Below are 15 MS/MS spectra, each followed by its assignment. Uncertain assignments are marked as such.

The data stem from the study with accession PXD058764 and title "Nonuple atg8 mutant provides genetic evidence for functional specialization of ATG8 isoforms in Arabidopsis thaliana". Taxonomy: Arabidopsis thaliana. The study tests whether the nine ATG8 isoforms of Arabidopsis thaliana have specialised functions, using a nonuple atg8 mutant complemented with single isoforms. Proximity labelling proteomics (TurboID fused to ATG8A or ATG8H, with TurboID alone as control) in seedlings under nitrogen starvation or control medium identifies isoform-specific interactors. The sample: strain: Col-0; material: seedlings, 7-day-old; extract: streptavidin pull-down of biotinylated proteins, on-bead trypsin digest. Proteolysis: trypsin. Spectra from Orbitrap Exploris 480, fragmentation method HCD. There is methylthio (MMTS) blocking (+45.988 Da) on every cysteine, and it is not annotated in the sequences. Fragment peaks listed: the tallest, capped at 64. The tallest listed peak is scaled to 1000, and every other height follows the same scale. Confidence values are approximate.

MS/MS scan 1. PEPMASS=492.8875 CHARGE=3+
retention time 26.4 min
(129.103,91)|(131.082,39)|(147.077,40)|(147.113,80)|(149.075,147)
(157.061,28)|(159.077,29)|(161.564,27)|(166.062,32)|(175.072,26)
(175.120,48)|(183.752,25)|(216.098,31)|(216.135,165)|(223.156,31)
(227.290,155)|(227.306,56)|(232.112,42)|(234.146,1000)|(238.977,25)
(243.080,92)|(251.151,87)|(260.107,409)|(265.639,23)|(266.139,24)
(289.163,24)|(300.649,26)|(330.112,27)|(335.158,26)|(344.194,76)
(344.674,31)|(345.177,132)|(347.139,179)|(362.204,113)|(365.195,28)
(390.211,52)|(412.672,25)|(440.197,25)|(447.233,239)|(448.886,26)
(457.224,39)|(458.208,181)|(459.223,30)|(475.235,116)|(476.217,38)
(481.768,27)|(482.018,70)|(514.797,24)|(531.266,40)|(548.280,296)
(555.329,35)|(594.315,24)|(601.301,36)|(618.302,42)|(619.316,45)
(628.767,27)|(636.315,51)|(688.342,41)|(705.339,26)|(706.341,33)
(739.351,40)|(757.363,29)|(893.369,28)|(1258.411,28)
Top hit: unknown

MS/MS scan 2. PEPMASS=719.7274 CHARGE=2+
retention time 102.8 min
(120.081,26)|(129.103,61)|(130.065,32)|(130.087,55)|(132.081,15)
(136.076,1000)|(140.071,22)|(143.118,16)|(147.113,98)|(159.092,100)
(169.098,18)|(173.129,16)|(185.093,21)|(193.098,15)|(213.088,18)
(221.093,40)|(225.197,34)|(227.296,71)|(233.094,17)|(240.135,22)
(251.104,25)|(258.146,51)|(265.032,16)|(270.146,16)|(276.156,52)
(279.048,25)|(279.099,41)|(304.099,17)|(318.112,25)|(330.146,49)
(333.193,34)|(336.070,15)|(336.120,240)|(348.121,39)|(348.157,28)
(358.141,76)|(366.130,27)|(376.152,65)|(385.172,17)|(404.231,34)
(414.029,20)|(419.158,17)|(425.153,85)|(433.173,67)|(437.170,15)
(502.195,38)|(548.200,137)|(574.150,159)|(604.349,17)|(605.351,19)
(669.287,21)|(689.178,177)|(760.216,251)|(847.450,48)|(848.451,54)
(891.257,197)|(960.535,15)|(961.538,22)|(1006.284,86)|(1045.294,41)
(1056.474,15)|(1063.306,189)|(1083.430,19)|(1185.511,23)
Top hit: none found

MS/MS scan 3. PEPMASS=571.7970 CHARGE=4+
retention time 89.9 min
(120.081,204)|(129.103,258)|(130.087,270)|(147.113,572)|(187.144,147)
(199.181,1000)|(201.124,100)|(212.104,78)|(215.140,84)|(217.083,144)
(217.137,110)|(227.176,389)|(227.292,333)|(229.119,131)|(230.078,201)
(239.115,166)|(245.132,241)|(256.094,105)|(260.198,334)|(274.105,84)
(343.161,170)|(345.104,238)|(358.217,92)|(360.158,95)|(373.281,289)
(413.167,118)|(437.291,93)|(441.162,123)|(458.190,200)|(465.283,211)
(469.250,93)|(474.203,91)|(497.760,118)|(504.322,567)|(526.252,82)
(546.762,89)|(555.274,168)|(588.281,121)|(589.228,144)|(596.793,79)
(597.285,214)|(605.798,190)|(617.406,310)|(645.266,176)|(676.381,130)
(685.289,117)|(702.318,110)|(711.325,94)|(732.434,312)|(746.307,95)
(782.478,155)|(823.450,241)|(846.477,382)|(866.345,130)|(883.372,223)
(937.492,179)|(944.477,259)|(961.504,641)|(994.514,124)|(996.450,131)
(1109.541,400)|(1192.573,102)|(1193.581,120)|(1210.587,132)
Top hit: no peptide assigned

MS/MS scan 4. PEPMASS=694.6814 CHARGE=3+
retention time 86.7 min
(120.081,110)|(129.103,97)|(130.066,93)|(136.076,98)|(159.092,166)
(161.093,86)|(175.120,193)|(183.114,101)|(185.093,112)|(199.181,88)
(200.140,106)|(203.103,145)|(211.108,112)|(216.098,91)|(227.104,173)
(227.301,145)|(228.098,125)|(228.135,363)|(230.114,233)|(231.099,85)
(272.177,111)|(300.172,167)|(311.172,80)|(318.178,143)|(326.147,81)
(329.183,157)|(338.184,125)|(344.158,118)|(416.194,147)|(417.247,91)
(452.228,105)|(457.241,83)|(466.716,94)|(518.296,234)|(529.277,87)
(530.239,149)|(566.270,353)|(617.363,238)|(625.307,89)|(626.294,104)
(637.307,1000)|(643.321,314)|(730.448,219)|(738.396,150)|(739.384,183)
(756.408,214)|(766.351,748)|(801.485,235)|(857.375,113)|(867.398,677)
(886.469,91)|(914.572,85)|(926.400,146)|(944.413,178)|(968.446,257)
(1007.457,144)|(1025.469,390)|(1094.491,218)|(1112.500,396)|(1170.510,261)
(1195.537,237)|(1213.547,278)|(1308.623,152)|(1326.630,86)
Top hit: not identified

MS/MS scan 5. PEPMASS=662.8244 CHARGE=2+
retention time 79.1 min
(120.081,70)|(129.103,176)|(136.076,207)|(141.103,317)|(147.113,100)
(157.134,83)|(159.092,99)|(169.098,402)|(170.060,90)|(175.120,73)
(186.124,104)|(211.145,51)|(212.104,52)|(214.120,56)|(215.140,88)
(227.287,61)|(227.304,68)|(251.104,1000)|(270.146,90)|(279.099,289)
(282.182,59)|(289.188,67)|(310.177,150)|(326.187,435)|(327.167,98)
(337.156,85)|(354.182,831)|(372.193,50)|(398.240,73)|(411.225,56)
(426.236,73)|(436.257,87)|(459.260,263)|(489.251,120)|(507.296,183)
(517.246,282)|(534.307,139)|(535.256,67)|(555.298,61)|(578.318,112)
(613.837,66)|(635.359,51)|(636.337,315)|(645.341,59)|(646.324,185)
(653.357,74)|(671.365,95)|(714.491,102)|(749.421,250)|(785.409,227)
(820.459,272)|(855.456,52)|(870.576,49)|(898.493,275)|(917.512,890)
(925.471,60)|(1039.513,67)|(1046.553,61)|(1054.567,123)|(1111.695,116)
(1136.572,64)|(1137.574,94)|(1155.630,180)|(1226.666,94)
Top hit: no confident match

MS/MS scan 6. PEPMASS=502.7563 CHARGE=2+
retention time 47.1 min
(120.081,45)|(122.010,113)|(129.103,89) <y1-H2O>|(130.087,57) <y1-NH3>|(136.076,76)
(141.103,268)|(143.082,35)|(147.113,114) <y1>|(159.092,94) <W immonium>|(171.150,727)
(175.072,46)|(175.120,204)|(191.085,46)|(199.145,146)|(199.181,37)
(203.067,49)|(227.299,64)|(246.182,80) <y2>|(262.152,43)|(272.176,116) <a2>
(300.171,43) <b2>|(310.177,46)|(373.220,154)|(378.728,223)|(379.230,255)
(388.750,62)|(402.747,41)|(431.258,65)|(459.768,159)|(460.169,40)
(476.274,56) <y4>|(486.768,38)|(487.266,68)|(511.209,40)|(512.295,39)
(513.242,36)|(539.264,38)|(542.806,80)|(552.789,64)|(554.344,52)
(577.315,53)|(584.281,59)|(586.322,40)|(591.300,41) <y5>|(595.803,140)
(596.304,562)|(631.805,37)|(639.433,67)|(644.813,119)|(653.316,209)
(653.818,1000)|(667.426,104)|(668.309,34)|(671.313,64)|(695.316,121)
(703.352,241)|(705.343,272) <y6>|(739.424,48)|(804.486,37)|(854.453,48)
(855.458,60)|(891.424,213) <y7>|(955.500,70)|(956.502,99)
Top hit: IWNDTEVK (90%)
Chemical formula: C45H69N11O15

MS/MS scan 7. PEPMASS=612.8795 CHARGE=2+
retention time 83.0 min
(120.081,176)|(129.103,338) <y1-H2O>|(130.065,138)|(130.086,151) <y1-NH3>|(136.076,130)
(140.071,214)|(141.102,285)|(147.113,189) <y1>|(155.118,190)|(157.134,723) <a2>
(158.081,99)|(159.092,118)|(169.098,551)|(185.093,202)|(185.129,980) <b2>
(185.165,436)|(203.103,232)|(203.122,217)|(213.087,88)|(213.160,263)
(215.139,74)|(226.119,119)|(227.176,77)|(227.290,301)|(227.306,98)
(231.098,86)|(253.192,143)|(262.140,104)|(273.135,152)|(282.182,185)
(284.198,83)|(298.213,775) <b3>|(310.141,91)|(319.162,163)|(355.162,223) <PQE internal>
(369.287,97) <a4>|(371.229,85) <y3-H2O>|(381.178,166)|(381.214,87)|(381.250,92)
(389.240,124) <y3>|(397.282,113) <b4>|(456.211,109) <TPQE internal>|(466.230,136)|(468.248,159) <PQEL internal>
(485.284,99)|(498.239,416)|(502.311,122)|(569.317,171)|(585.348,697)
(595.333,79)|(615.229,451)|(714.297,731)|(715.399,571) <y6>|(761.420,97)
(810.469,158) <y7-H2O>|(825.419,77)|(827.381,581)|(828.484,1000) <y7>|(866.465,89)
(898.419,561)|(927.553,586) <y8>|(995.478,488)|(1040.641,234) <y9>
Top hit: ALLVLTPQELK (90%)
Chemical formula: C57H101N13O16

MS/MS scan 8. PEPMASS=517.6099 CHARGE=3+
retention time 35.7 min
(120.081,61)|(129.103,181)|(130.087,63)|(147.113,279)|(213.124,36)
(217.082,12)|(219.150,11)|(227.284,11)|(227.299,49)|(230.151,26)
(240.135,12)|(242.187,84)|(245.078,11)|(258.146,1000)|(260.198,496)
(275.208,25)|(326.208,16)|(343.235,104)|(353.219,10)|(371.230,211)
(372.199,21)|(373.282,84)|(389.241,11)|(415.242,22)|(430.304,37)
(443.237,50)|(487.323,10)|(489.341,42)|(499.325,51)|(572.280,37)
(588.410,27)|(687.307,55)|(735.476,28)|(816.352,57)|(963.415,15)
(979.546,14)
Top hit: not identified

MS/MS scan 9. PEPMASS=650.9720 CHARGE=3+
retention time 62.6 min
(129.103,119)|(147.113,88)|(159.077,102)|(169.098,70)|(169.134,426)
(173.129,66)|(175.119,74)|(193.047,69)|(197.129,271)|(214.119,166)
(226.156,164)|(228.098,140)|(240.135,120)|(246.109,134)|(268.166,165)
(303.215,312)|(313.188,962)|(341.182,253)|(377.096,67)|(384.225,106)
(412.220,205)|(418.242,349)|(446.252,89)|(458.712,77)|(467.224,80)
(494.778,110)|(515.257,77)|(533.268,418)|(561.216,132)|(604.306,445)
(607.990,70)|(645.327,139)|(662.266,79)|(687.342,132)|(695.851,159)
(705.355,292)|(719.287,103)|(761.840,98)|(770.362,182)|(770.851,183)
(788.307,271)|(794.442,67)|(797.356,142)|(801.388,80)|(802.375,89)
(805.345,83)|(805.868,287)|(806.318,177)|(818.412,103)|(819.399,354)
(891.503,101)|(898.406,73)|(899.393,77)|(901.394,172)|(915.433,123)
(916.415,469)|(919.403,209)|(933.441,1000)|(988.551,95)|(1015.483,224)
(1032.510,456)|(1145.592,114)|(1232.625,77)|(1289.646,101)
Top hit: unknown

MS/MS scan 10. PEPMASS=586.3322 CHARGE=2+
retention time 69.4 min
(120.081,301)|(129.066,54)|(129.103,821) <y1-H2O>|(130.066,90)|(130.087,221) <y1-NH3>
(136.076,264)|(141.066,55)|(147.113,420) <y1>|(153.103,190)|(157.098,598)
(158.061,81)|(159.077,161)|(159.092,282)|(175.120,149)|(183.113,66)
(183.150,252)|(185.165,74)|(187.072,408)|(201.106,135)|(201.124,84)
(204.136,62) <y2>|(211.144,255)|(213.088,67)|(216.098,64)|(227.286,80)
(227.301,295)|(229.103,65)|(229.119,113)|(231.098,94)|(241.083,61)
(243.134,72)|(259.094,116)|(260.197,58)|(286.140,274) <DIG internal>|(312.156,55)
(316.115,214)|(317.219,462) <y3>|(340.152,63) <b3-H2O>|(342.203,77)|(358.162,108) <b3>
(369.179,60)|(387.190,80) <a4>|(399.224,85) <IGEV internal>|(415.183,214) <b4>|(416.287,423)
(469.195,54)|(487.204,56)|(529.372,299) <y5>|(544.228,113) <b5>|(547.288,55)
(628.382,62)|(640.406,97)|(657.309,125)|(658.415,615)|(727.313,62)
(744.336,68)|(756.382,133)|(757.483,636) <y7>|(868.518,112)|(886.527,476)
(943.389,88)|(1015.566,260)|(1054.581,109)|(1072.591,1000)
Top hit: EDIGEVVLLGK (85%)
Chemical formula: C52H90N12O18

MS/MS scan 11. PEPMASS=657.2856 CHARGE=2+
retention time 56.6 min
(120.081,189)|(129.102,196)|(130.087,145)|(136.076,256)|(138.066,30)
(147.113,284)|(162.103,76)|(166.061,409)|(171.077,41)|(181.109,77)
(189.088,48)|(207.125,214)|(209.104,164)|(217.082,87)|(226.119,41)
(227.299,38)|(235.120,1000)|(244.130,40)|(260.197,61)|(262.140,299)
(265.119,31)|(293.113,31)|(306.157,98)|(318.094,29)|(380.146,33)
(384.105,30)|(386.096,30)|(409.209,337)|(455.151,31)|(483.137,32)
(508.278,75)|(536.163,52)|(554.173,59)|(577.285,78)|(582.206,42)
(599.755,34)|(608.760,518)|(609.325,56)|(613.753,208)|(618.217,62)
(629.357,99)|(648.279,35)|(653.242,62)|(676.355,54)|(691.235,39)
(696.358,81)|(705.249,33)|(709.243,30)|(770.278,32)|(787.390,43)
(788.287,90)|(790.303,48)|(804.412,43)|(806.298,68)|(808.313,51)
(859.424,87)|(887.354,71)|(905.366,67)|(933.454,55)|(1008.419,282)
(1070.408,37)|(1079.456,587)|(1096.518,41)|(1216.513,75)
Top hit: not identified

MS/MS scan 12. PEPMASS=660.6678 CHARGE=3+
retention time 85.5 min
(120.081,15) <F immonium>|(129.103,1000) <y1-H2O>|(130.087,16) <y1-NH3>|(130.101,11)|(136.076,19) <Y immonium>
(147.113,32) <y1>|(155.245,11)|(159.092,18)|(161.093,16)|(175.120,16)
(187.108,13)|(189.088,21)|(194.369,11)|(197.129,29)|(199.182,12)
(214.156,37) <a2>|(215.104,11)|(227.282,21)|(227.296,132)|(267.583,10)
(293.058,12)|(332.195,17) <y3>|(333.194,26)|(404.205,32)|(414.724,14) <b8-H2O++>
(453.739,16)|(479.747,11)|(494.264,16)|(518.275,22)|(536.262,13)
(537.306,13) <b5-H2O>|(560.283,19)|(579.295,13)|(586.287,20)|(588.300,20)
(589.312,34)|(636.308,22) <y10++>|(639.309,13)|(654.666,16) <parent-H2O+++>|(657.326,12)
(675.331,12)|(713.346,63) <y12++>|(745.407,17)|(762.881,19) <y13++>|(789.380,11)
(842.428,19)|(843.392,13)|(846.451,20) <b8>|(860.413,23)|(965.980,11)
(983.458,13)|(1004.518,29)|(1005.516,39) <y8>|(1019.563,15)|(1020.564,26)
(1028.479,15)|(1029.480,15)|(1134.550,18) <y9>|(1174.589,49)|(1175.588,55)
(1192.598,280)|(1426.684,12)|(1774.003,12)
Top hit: QLVDVPGHEYFSYLGQK (90%)
Chemical formula: C92H134N22O27

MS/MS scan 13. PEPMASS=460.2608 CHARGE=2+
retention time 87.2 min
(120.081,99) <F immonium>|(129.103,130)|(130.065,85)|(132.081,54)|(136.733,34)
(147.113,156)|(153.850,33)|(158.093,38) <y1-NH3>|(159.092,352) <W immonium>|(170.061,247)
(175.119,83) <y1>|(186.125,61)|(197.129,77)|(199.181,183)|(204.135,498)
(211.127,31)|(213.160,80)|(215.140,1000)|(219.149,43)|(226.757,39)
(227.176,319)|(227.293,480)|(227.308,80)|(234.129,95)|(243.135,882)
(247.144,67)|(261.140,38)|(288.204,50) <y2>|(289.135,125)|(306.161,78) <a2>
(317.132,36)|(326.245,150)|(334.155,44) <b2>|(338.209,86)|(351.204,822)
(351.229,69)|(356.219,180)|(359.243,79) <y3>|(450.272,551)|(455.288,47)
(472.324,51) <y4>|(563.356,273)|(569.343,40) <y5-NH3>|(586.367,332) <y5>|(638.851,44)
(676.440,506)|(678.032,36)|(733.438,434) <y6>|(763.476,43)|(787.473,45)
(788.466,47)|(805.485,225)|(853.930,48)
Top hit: WFNLALR (98%)
Chemical formula: C45H66N12O9

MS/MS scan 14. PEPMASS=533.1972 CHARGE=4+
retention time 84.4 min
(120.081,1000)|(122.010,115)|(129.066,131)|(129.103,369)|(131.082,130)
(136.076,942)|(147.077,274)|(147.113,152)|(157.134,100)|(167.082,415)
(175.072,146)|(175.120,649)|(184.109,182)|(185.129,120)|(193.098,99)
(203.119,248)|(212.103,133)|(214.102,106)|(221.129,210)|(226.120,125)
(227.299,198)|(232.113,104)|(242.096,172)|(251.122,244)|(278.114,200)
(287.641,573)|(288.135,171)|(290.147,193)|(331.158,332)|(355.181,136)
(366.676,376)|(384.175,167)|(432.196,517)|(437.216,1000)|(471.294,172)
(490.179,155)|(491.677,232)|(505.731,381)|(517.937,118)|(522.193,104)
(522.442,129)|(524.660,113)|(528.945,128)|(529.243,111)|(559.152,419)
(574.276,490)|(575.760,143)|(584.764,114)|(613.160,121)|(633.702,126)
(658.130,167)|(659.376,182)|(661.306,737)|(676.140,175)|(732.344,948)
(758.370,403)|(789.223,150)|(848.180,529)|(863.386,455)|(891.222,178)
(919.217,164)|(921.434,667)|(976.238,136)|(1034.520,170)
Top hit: unknown

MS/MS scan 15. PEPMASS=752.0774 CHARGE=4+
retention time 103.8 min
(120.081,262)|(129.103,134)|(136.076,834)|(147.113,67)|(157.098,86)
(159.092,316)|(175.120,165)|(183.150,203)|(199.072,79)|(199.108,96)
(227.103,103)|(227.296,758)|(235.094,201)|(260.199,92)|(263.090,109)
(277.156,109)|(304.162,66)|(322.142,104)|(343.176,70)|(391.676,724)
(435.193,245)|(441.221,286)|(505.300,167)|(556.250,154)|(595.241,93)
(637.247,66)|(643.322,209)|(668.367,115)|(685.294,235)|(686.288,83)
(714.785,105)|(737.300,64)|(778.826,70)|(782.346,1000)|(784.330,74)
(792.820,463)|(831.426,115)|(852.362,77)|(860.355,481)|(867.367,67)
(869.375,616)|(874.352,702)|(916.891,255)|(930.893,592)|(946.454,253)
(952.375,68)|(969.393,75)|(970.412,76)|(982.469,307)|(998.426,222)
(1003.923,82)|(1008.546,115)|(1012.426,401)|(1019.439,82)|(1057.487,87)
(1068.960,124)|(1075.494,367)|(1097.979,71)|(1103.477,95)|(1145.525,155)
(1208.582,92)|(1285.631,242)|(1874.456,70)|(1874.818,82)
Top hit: unassigned